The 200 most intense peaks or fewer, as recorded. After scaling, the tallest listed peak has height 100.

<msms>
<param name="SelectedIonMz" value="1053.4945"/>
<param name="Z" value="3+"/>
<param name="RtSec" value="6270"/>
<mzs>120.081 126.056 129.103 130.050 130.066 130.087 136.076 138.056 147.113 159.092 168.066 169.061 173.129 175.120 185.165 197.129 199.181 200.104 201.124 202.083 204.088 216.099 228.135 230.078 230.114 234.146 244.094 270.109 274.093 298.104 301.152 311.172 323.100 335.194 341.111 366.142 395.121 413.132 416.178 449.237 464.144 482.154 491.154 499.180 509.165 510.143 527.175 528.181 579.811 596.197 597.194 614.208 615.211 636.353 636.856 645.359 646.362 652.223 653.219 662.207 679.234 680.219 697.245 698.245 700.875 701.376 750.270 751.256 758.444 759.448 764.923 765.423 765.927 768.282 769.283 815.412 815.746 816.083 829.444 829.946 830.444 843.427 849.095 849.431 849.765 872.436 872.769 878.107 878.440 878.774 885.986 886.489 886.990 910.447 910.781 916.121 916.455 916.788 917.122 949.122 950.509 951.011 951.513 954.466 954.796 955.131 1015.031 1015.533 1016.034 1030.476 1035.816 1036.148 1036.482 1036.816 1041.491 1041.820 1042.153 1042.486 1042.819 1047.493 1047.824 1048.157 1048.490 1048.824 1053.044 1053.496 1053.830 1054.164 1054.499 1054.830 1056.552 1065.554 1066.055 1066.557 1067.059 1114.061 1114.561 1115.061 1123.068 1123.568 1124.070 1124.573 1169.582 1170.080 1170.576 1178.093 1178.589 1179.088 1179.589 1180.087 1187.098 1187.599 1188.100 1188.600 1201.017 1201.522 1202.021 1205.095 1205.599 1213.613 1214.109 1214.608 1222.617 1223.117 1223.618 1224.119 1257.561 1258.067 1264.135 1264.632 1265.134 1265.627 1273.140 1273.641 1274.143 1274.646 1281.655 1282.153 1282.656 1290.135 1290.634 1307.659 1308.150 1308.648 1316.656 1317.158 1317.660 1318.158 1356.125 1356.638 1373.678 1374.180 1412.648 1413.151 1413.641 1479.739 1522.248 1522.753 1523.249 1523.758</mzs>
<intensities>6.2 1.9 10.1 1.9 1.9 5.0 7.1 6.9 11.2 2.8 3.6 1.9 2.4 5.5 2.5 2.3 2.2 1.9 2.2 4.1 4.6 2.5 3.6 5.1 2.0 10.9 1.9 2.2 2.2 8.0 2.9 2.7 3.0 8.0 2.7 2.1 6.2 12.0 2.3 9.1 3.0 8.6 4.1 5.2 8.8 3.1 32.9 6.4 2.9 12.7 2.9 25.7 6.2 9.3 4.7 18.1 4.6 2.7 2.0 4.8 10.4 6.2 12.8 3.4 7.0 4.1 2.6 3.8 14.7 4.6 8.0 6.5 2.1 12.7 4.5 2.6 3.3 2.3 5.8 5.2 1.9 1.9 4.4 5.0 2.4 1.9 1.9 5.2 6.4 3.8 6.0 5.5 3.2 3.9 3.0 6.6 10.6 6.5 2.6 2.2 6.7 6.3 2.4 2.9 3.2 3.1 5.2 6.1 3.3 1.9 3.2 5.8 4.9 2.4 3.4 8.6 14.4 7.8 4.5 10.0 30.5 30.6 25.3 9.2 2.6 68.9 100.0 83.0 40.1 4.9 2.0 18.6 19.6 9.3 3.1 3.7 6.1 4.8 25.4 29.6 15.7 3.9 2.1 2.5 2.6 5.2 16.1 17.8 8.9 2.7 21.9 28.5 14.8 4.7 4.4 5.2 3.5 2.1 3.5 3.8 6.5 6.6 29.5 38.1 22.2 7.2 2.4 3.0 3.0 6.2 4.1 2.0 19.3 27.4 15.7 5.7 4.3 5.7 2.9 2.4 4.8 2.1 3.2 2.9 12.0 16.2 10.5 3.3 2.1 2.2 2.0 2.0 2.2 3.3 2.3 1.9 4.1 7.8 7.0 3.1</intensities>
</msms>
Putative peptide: [-17.0265]-QGEDNSTAQDTEELEKEIREDLPVNTSK
Chance of being right: 99%
Alternatives: n/a
Modifications: cyclisation to pyroglutamate on the N-terminus
Error: +2.6 ppm
Cleavages seen: 23 of 27
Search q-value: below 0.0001
Protein: Protein LYRIC (MTDH, Q86UE4)
Location: 452-479
Precursor neutral mass: 3157.462 Da
Order not shown by the fragments: Q1-G2, R19-D21, P23-V24
What each peak is:
| m/z | ion |
|---|---|
| 129.103 | y1-H2O |
| 130.087 | y1-NH3 |
| 147.113 | y1 |
| 169.061 | b2 |
| 197.129 | internal-PV |
| 200.104 | internal-AQ |
| 202.083 | internal-NS |
| 216.099 | internal-NT |
| 230.078 | internal-DN |
| 234.146 | y2 |
| 244.094 | internal-QD |
| 270.109 | a3 |
| 298.104 | b3 |
| 301.152 | internal-TAQ |
| 311.172 | internal-PVN |
| 335.194 | y3 |
| 395.121 | b4-H2O |
| 413.132 | b4 |
| 416.178 | internal-TAQD |
| 449.237 | y4 |
| 499.180 | a5 |
| 509.165 | b5-H2O |
| 527.175 | b5 |
| 528.181 | b5 iso1 |
| 579.811 | y10²⁺ |
| 596.197 | b6-H2O |
| 614.208 | b6 |
| 615.211 | b6 iso1 |
| 636.353 | y11²⁺ |
| 636.856 | y11²⁺ iso1 |
| 645.359 | y6 |
| 646.362 | y6 iso1 |
| 697.245 | b7-H2O |
| 698.245 | b7-H2O iso1 |
| 700.875 | y12²⁺ |
| 701.376 | y12²⁺ iso1 |
| 758.444 | y7 |
| 759.448 | y7 iso1 |
| 764.923 | y13²⁺ |
| 765.423 | y13²⁺ iso1 |
| 765.927 | y13²⁺ iso2 |
| 768.282 | b8-H2O |
| 769.283 | b8-H2O iso1 |
| 829.444 | y14²⁺ |
| 829.946 | y14²⁺ iso1 |
| 830.444 | y14²⁺ iso2 |
| 885.986 | y15²⁺ |
| 886.489 | y15²⁺ iso1 |
| 886.990 | y15²⁺ iso2 |
| 950.509 | y16²⁺ |
| 951.011 | y16²⁺ iso1 |
| 951.513 | y16²⁺ iso2 |
| 954.466 | y25³⁺ |
| 954.796 | y25³⁺ iso1 |
| 955.131 | y25³⁺ iso2 |
| 1015.031 | y17²⁺ |
| 1015.533 | y17²⁺ iso1 |
| 1016.034 | y17²⁺ iso2 |
| 1047.493 | precursor-H2O³⁺ |
| 1047.824 | precursor-NH3³⁺ |
| 1048.157 | precursor-NH3³⁺ iso1 |
| 1048.490 | precursor-NH3³⁺ iso2 |
| 1048.824 | precursor-NH3³⁺ iso3 |
| 1053.496 | precursor³⁺ |
| 1053.830 | precursor³⁺ iso1 |
| 1054.164 | precursor³⁺ iso2 |
| 1054.499 | precursor³⁺ iso3 |
| 1056.552 | y18-H2O²⁺ |
| 1065.554 | y18²⁺ |
| 1066.055 | y18²⁺ iso1 |
| 1066.557 | y18²⁺ iso2 |
| 1067.059 | y18²⁺ iso3 |
| 1114.061 | y19-H2O²⁺ |
| 1114.561 | y19-NH3²⁺ |
| 1115.061 | y19-NH3²⁺ iso1 |
| 1123.068 | y19²⁺ |
| 1123.568 | y19²⁺ iso1 |
| 1124.070 | y19²⁺ iso2 |
| 1124.573 | y19²⁺ iso3 |
| 1178.093 | y20-H2O²⁺ |
| 1178.589 | y20-NH3²⁺ |
| 1179.088 | y20-NH3²⁺ iso1 |
| 1179.589 | y20-NH3²⁺ iso2 |
| 1180.087 | y20-NH3²⁺ iso3 |
| 1187.098 | y20²⁺ |
| 1187.599 | y20²⁺ iso1 |
| 1188.100 | y20²⁺ iso2 |
| 1188.600 | y20²⁺ iso3 |
| 1201.017 | b21²⁺ |
| 1201.522 | b21²⁺ iso1 |
| 1202.021 | b21²⁺ iso2 |
| 1213.613 | y21-H2O²⁺ |
| 1214.109 | y21-NH3²⁺ |
| 1214.608 | y21-NH3²⁺ iso1 |
| 1222.617 | y21²⁺ |
| 1223.117 | y21²⁺ iso1 |
| 1223.618 | y21²⁺ iso2 |
| 1224.119 | y21²⁺ iso3 |
| 1257.561 | b22²⁺ |
| 1258.067 | b22²⁺ iso1 |
| 1264.135 | y22-H2O²⁺ |
| 1264.632 | y22-NH3²⁺ |
| 1265.134 | y22-NH3²⁺ iso1 |
| 1265.627 | y22-NH3²⁺ iso2 |
| 1273.140 | y22²⁺ |
| 1273.641 | y22²⁺ iso1 |
| 1274.143 | y22²⁺ iso2 |
| 1274.646 | y22²⁺ iso3 |
| 1307.659 | y23-H2O²⁺ |
| 1308.150 | y23-H2O²⁺ iso1 |
| 1308.648 | y23-H2O²⁺ iso2 |
| 1316.656 | y23²⁺ |
| 1317.158 | y23²⁺ iso1 |
| 1317.660 | y23²⁺ iso2 |
| 1318.158 | y23²⁺ iso3 |
| 1373.678 | y24²⁺ |
| 1374.180 | y24²⁺ iso1 |
| 1412.648 | b25²⁺ |
| 1413.151 | b25²⁺ iso1 |
| 1413.641 | b25²⁺ iso2 |

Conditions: The material is from Homo sapiens. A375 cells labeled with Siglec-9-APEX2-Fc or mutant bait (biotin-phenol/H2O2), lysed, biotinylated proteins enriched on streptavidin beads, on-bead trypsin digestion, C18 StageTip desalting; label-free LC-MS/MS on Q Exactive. Sample conditions: strain: A375 melanoma cell line; material: cells; extract: streptavidin enrichment of biotinylated proteins. Digestion protease: trypsin. Instrument used: Q Exactive. Fragmentation used: HCD.